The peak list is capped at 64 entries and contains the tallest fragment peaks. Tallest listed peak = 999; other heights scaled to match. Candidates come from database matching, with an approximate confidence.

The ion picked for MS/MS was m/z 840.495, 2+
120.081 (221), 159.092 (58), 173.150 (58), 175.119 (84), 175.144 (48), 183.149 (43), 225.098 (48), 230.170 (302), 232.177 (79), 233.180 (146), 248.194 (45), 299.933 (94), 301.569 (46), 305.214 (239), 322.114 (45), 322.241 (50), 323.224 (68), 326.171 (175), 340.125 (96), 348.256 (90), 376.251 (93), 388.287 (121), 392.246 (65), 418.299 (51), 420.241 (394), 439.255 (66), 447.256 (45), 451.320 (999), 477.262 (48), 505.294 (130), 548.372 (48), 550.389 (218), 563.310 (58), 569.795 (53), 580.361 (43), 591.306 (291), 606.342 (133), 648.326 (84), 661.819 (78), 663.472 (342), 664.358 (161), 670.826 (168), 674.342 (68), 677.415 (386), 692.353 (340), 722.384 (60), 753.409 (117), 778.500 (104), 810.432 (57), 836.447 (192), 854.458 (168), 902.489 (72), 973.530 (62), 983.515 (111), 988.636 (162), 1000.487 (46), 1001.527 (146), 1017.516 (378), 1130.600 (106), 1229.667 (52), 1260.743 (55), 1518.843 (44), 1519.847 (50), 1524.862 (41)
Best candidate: [TMTpro]-DGNTPLDLVK[TMTpro], 99%
Elemental formula: C62[13C]14H128N14[15N]4O23
Matched intensity: 52%
Cleavages seen: 8 of 9
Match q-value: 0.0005
Residues the ladder does not order: P5-L6
Peaks accounted for:
y(1): 451.320
b(1): 420.241
b(7): 1017.516
y(3): 663.472
b(4): 692.353
b(3): 591.306
cleaved tag: 305.214
y(2): 550.389
int PLD: 326.171
y(6): 988.636
a(4): 664.358
b(8): 1130.600
y(4): 778.500
b(6): 902.489
b(4)-18: 674.342
int PLDL: 439.255
a(1): 392.246
a(3): 563.310
y(9): 1260.743
b(9): 1229.667
b(2): 477.262
b(7)-17: 1000.487

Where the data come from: Derived from Rattus norvegicus. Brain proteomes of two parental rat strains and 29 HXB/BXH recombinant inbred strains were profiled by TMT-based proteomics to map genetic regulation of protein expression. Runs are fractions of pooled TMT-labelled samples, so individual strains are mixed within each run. Conditions of this sample: material: whole brain. The proteins had been digested by trypsin. Note that the data were acquired on Orbitrap Fusion with HCD fragmentation.